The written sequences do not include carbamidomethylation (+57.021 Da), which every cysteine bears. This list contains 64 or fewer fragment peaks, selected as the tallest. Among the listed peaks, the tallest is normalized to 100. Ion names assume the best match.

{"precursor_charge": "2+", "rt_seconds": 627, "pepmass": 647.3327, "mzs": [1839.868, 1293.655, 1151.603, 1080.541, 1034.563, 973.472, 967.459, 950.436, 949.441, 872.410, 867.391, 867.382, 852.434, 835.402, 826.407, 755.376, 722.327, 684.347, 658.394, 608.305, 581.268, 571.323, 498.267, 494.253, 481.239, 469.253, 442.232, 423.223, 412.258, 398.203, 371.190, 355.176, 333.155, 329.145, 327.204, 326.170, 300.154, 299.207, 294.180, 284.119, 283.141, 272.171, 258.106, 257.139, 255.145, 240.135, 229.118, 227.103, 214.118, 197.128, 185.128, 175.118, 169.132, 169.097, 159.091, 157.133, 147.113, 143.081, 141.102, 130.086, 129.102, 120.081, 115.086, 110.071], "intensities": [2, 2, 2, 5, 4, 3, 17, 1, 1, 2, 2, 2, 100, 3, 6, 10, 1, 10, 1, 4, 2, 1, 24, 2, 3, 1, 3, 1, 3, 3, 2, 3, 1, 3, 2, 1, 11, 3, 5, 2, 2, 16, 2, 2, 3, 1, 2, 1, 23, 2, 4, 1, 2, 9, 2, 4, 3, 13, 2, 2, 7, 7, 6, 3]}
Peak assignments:
  852.434 y7
  498.267 y4
  214.118 b3
  967.459 y8
  272.171 y2
  143.081 b2
  300.154 internal ALD
  684.347 y5
  755.376 y6
  169.097 internal PA
  115.086 a2
  1080.541 y9
  157.133 internal AL-CO
  185.128 internal AL
  299.207 a4
  442.232 b5
  481.239 y4-NH3
  355.176 internal PAW
  255.145 y2-NH3
  835.402 y7-NH3
  371.190 internal AALD
  159.091 W immonium
  1293.655 precursor
  141.102 internal PA-CO
  327.204 b4
  229.118 internal LD
  581.268 internal PAWPE
  175.118 y1
  227.103 internal PE
  326.170 internal LDP
  950.436 y8-NH3
  949.441 y8-H2O
Possible identities:
1) AAALDPAWPEPR [99%]
Modified residues: none
Chemical formula: C59H88N16O17
Monoisotopic mass: 1292.6513 Da
Explained intensity: 78%
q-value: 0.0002
Observed mass: 1292.651 Da
Stretches of unproven order: P9-E10

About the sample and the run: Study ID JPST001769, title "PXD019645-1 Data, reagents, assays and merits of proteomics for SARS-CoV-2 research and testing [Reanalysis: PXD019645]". The digesting enzyme was trypsin. These spectra were measured on Orbitrap Fusion Lumos.